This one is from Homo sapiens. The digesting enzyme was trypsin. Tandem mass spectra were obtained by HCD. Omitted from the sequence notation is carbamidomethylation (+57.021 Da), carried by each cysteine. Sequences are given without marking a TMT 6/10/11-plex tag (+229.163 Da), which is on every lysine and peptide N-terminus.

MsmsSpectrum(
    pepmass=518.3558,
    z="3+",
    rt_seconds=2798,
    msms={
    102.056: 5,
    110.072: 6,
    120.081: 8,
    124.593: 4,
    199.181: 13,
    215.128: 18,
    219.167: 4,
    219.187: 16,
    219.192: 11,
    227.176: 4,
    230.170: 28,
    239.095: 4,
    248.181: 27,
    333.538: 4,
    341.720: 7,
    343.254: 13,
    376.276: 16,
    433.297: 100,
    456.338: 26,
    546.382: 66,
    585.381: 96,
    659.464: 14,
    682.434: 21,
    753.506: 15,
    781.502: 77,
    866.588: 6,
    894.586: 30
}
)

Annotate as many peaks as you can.
376.276 y1 +K | 433.297 y2 +G | 546.382 y3 +L | 659.464 y4 +L | 343.254 b1 +L | 456.338 b2 +L | 585.381 b3 +E | 682.434 b4 +P | 781.502 b5 +V | 894.586 b6 +L | 753.506 a5 | 866.588 a6 | 199.181 LL-28 internal | 227.176 LL internal | 102.056 E immonium | 230.170 intact tag

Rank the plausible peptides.
1. LLEPVLLLGK	0.99

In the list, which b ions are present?
b1, b2, b3, b4, b5 and b6.